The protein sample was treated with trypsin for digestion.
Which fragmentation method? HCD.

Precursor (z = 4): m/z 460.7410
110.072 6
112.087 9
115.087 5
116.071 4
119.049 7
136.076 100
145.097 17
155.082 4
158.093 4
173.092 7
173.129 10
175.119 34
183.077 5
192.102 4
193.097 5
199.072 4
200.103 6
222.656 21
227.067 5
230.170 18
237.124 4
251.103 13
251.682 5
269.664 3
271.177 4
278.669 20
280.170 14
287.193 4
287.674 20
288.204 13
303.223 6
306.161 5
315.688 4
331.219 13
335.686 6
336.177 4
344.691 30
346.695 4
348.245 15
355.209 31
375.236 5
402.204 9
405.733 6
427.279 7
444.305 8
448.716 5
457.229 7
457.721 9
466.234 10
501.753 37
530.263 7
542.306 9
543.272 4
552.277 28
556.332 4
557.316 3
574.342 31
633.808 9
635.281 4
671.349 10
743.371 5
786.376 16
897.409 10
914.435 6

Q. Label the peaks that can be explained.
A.
175.119,y1 +R
288.204,y2 +L
444.305,y3 +R
222.656,y3^2
280.170,y4^2 +D
344.691,y5^2 +E
402.204,y6^2 +D
466.234,y7^2 +Q
501.753,y8^2 +A
552.277,y9^2 +T
633.808,y10^2 +Y
574.342,b3 +TK[TMT6plex]D
287.674,b3^2
158.093,y1-17
271.177,y2-17
427.279,y3-17
542.306,y4-17
671.349,y5-17
335.686,y5-18^2
336.177,y5-17^2
786.376,y6-17
914.435,y7-17
457.229,y7-18^2
457.721,y7-17^2
543.272,y9-18^2
556.332,b3-18
557.316,b3-17
278.669,b3-18^2
145.097,internal-TA-28
155.082,internal-TA-18
173.092,internal-TA
200.103,internal-AQ
112.087,immonium R-17
136.076,immonium Y
230.170,whole tag

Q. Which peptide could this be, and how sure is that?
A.
- TK[TMT6plex]DYTAQDEDRLR - 0.99

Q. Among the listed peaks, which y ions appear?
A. y1, y2, y3, y4, y5, y6, y7, y8, y9 and y10.

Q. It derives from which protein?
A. Putative lipoyltransferase 2, mitochondrial (Lipt2, Q9VN27), residues 60 to 72.

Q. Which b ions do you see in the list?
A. b3.

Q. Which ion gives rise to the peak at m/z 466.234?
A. m/z 466.234 is y7^2: the last 7 residues (QDEDRLR), charge 2+.